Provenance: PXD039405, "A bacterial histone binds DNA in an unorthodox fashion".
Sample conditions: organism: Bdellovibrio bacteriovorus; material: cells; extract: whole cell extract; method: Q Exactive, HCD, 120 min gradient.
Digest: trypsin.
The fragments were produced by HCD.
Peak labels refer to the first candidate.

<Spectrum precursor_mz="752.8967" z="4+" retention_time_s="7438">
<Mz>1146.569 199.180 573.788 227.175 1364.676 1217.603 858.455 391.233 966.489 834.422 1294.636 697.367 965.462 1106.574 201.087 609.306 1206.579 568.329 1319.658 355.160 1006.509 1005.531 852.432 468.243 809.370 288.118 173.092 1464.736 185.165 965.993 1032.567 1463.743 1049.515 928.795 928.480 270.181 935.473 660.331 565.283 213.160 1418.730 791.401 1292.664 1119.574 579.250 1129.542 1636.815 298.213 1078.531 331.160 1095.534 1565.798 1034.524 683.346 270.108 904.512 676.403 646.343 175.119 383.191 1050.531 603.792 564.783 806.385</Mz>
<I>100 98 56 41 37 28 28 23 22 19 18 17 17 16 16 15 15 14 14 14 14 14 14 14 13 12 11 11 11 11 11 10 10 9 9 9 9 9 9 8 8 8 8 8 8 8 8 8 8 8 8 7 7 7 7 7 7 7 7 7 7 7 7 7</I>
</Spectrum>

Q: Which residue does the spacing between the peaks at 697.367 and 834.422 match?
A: Gap: 137.055 | Match: histidine (H) | Residue mass: 137.059

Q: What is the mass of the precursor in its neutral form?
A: It comes to 3007.558 Da, via (m/z − 1.00728) × 4.

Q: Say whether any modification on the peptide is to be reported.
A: No modifications to list.

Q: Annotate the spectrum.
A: 175.119 y1, 568.329 y4, 697.367 y5, 834.422 y6, 935.473 y7, 468.243 y7(2+), 1049.515 y8, 1146.569 y9, 573.788 y9(2+), 1217.603 y10, 609.306 y10(2+), 1364.676 y11, 1463.743 y12, 965.993 y16(2+), 1034.524 y17(2+), 227.175 b2, 298.213 b3, 1129.542 y9-NH3, 564.783 y9-H2O(2+), 199.180 a2, 173.092 int. AE-CO, 185.165 int. IV-CO, 201.087 int. AE, 213.160 int. IV, 270.108 int. AES-H2O, 288.118 int. AES, 355.160 int. PEQ, 579.250 int. PNTHE, 565.283 y9-H2O(2+) isotope, 966.489 y16(2+) isotope, 1464.736 y12 isotope

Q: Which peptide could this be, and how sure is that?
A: LIAESLNLSHPEQIVFAPNTHEFVFR
Assignment confidence: 0.99

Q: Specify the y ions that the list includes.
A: y1, y4, y5, y6, y7, y8, y9, y10, y11, y12, y16 and y17.

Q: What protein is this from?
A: Aminotransferase class V domain-containing protein (Bd3055, Q6MIU3, Bdellovibrio bacteriovorus), residues 64 to 89.

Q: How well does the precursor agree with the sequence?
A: Compared with the calculated m/z (752.8962), the error amounts to +0.7 ppm.